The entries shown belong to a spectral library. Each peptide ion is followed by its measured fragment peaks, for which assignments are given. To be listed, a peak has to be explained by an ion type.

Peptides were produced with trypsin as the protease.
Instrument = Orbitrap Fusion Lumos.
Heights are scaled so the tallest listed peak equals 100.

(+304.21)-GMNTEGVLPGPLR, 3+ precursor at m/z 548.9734
993.496 (9) (b7) | 965.503 (5) (a7) | 937.547 (4) (y9) | 894.429 (46) (b6) | 877.403 (3) (b6-NH3) | 876.414 (3) (b6-H2O) | 837.408 (10) (b5) | 808.501 (28) (y8) | 751.481 (5) (y7) | 708.365 (13) (b4) |
690.355 (10) (b4-H2O) | 680.370 (3) (a4) | 652.412 (19) (y6) | 607.318 (26) (b3) | 579.322 (3) (a3) | 539.329 (100) (y5) | 522.302 (12) (y5-NH3) | 493.275 (20) (b2) | 465.280 (4) (a2) | 442.276 (12) (y4) |
425.251 (5) (y4-NH3) | 385.254 (4) (y3) | 368.228 (5) (y3-NH3) | 365.218 (3) (internal LPGP) | 362.235 (13) (b1) | 270.168 (15) (y5 2+) | 175.118 (6) (y1) | 155.081 (3) (internal PG)
Reliability: very strong, 99%

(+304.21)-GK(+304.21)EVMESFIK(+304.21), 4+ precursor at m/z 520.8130
685.385 (12) (b7 2+) | 676.379 (13) (b7-H2O 2+) | 641.869 (12) (b6 2+) | 577.347 (13) (b5 2+) | 564.403 (13) (y2) | 511.828 (24) (b4 2+) | 462.293 (15) (b3 2+) | 451.320 (100) (y1) | 397.772 (2) (b2 2+) | 305.214 (5) (tag ion) |
120.081 (10) (F immonium)
Reliability: very strong, 99%

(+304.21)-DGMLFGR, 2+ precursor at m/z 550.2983
721.386 (22) (b4) | 693.390 (6) (a4) | 680.353 (100) (y6) | 608.304 (25) (b3) | 580.310 (5) (a3) | 541.290 (3) (precursor-H2O 2+) | 492.291 (5) (y4) | 477.261 (7) (b2) | 475.268 (3) (y4-NH3) | 420.241 (6) (b1) |
379.206 (6) (y3) | 362.181 (9) (y3-NH3) | 305.214 (7) (tag ion)
Reliability: strong, 95%